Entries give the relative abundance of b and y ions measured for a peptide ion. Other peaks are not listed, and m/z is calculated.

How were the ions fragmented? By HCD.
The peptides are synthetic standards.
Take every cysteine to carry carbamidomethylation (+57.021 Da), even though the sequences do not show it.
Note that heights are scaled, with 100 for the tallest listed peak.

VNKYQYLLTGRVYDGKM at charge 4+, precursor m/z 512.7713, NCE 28
150.058 45 y1
214.119 8 b2
278.153 2 y2
335.175 22 y3
380.534 2 y10^3
398.703 10 b6^2
463.232 10 y8^2
505.277 8 b4
513.755 62 y9^2
570.298 100 y10^2
612.322 27 y15^3
626.840 27 y11^2
633.336 12 b5
650.336 77 y16^3
708.371 15 y12^2
772.401 8 y13^2
796.399 15 b6
853.932 12 y14^2
909.483 8 b7
1026.504 2 y9

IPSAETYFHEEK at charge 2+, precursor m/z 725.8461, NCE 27
147.113 2 y1
211.144 5 b2
276.155 4 y2
298.176 2 b3
369.213 2 b4
405.198 3 y3
498.256 2 b5
542.257 4 y4
577.262 2 y9^2
620.778 7 y10^2
652.793 4 b11^2
669.304 100 y11^2
689.325 4 y5
852.389 4 y6
953.436 8 y7
1046.494 1 b9
1082.479 6 y8
1153.516 8 y9
1175.537 2 b10
1240.548 21 y10
1304.579 1 b11
1337.601 7 y11

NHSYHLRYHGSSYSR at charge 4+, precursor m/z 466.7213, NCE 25
175.119 3 y1
213.111 2 y3^2
252.109 29 b2
256.627 4 y4^2
262.151 8 y2
300.143 3 y5^2
320.135 3 b5^2
328.654 2 y6^2
339.141 3 b3
397.183 3 y7^2
403.528 17 b9^3
422.536 21 b10^3
425.214 18 y3
451.546 21 b11^3
454.894 17 y11^3
480.557 4 b12^3
502.204 2 b4
509.248 8 y12^3
512.246 44 y4
536.260 3 b8^2
538.259 100 y13^3
556.765 8 y9^2
583.945 13 y14^3
599.278 20 y5
604.789 15 b9^2
613.307 21 y10^2
633.300 3 b10^2
639.263 1 b5
656.300 17 y6
676.816 2 b11^2
681.837 6 y11^2
763.368 1 y12^2
806.884 1 y13^2

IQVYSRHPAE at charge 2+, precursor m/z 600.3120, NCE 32
148.060 2 y1
219.098 7 y2
242.150 87 b2
316.150 45 y3
341.218 15 b3
430.206 3 y7^2
442.741 6 b7^2
453.209 4 y4
479.741 10 y8^2
491.267 3 b8^2
504.282 1 b4
526.785 10 b9^2
543.770 22 y9^2
591.314 3 b5
609.310 5 y5
696.342 24 y6
747.415 14 b6
859.406 69 y7
884.474 33 b7
958.474 100 y8
1086.533 9 y9

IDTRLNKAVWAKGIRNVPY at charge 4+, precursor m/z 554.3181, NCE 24
182.081 86 y1
229.118 14 b2
279.134 43 y2
509.296 43 y9^2
646.046 100 b17^3
651.870 14 y11^2
662.718 43 y17^3
701.060 71 y18^3

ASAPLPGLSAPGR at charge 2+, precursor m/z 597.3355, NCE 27
159.076 2 b2
230.114 2 b3
327.166 9 b4
329.193 6 y3
377.714 69 y8^2
400.230 4 y4
434.256 3 y9^2
440.250 12 b5
482.782 45 y10^2
487.262 10 y5
518.301 22 y11^2
600.346 2 y6
657.368 5 y7
707.409 1 b8
754.421 100 y8
867.505 5 y9
964.557 19 y10

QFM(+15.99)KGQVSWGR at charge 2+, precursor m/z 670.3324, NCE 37
175.119 14 y1
232.140 13 y2
276.134 13 b2
418.220 10 y3
423.170 3 b3
459.251 10 y8^2
505.252 34 y4
532.769 3 y9^2
604.320 25 y5
606.303 3 y10^2
608.286 2 b5
732.379 19 y6
789.400 100 y7
917.495 37 y8
1064.531 6 y9

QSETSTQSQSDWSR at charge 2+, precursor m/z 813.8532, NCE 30
175.119 13 y1
216.098 21 b2
262.151 20 y2
345.140 17 b3
446.188 6 b4
448.230 52 y3
547.747 3 y9^2
563.257 14 y4
634.268 3 b6
641.787 1 y11^2
650.289 48 y5
762.326 1 b7
778.348 35 y6
849.358 2 b8
865.380 100 y7
977.417 5 b9
993.438 51 y8
1094.486 59 y9
1181.518 66 y10
1282.566 46 y11
1411.608 28 y12
1498.641 10 y13

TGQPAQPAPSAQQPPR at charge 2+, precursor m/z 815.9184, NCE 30
287.135 8 b3
369.224 12 y3
384.188 1 b4
440.735 3 y8^2
455.225 8 b5
497.283 1 y4
524.780 1 y10^2
583.283 20 b6
588.810 2 y11^2
625.342 1 y5
672.855 24 y13^2
680.336 1 b7
751.373 3 b8
880.464 23 y8
951.501 4 y9
1048.553 100 y10
1176.612 7 y11
1247.649 2 y12
1344.702 9 y13

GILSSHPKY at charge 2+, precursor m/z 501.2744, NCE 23
171.113 36 b2
182.081 9 y1
284.197 18 b3
310.176 3 y2
359.680 2 y6^2
371.229 6 b4
407.229 34 y3
410.737 4 b8^2
416.222 73 y7^2
472.764 4 y8^2
544.288 5 y4
595.320 19 b6
631.320 16 y5
692.373 1 b7
718.352 77 y6
820.468 8 b8
831.436 100 y7

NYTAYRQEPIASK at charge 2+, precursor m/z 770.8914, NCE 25
147.113 19 y1
234.145 70 y2
278.114 25 b2
305.182 71 y3
379.161 5 b3
513.736 5 b8^2
515.319 90 y5
562.262 16 b9^2
581.814 4 y10^2
618.804 11 b10^2
632.338 24 y11^2
644.361 3 y6
654.323 21 b11^2
697.839 15 b12^2
713.870 13 y12^2
769.363 9 b6
897.421 5 b7
928.521 4 y8
1026.464 100 b8
1091.584 18 y9
1162.621 11 y10
1236.601 48 b10
1263.669 18 y11
1307.638 58 b11
1394.670 23 b12

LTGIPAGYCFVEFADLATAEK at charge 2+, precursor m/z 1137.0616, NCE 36
147.113 29 y1
215.139 100 b2
272.160 100 b3
276.155 38 y2
347.193 58 y3
385.245 8 b4
448.240 96 y4
519.277 71 y5
632.361 75 y6
747.388 42 y7
818.425 46 y8
944.943 4 y17^2
965.494 50 y9
1094.536 54 y10
1193.605 29 y11
1340.673 21 y12
1500.704 12 y13
1720.789 4 y15
1888.879 8 y17

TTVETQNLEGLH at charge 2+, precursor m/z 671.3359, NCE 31
156.077 92 y1
203.103 77 b2
269.161 14 y2
302.171 13 b3
326.182 54 y3
431.214 17 b4
455.225 37 y4
456.233 17 y8^2
520.754 4 y9^2
532.261 2 b5
568.309 27 y5
570.288 7 y10^2
682.352 47 y6
810.410 27 y7
911.458 100 y8
1040.501 89 y9
1139.569 53 y10
1186.595 4 b11